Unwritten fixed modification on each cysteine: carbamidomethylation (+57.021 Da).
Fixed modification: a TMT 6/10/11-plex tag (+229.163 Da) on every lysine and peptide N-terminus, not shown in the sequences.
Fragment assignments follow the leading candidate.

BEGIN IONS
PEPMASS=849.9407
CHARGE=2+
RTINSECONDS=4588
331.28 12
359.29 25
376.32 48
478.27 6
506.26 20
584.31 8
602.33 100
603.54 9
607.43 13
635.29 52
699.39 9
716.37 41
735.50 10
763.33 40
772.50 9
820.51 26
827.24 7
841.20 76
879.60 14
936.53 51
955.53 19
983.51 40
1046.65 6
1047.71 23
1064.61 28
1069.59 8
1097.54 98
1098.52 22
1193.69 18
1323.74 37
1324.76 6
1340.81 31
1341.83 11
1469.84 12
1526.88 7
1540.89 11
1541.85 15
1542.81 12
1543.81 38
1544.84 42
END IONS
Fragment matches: 331.28 is a(1), 359.29 is b(1), 376.32 is y(1), 478.27 is a(2), 506.26 is b(2), 584.31 is y(3)-H2O, 602.33 is y(3), 607.43 is a(3), 635.29 is b(3), 699.39 is y(4)-NH3, 716.37 is y(4), 735.50 is a(4), 763.33 is b(4), 820.51 is b(5), 841.20 is p-H2O^2+, 879.60 is y(5), 936.53 is y(6), 955.53 is a(6), 983.51 is b(6), 1046.65 is y(7)-H2O, 1047.71 is y(7)-NH3, 1064.61 is y(7), 1069.59 is a(7), 1097.54 is b(7), 1098.52 is b(7) isotope, 1193.69 is y(8), 1323.74 is b(9), 1324.76 is b(9) isotope, 1340.81 is y(9), 1341.83 is y(9) isotope
Match: EFEQGYNPEK
Match confidence: 99%
Modified residues: only the fixed ones; Formula: C71[13C]8H117N15[15N]2O24; Calculated mass: 1697.8666 Da; Precursor mass error: +0.1 ppm; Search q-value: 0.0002; Protein match: Eukaryotic translation initiation factor 4G (PAPYR_1561, A0ABQ8URW8); Measured neutral mass: 1697.867 Da; Order taken from the database: P8-E9

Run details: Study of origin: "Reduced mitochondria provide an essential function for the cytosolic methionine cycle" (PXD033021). The analysed material came from Paratrimastix pyriformis. Sample details: material: cells; tmt channels: differential centrifugation subcellular fractions (LOPIT). The peptides result from digestion with trypsin. Fragmentation by CID; spectra measured on Orbitrap Fusion. Fragment m/z values are accurate only to about 0.5.